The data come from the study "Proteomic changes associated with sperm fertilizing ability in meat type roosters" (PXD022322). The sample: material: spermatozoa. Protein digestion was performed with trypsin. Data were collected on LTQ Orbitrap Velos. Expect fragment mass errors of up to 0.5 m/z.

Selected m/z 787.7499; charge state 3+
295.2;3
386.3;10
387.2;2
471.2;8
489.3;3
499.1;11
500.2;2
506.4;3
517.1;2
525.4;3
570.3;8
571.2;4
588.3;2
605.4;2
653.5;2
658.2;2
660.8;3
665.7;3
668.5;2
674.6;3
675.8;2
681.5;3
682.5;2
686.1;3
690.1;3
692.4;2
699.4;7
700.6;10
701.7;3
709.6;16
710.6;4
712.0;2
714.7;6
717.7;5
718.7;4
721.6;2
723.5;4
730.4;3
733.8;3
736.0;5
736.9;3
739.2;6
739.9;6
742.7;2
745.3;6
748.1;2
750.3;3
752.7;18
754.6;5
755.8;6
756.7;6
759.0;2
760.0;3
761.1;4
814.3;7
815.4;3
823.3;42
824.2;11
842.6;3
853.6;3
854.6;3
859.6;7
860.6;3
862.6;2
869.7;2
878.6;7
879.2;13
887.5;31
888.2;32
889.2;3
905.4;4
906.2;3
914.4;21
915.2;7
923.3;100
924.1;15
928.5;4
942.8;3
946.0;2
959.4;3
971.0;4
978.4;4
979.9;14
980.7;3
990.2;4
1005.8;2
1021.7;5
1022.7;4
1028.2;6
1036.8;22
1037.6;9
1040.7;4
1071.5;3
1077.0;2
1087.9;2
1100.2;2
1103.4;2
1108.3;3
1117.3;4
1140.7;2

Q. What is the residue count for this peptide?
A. Its length is 21 residues.

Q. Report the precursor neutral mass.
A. Neutral mass = 3 × (m/z − 1.00728) = 2360.228 Da.

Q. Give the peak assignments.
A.
| m/z | ion |
|---|---|
| 1040.7 | y9 |
| 823.3 | y15²⁺ |
| 887.5 | y16²⁺ +E |
| 923.3 | y17²⁺ +A |
| 979.9 | y18²⁺ +L |
| 1036.8 | y19²⁺ +N |
| 517.1 | b4 |
| 588.3 | b5 +A |
| 386.3 | b3-H2O |
| 499.1 | b4-H2O |
| 570.3 | y10²⁺ or b5-H2O |
| 914.4 | y17-H2O²⁺ or y17-NH3²⁺ |
| 387.2 | b3-H2O M+1 |

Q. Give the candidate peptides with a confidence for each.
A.
- EC[Carbamidomethyl]NLAEVPTHAVVVRPEKANK - high

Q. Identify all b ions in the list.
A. b4 and b5.

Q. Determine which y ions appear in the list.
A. y9, y15, y16, y17, y18 and y19.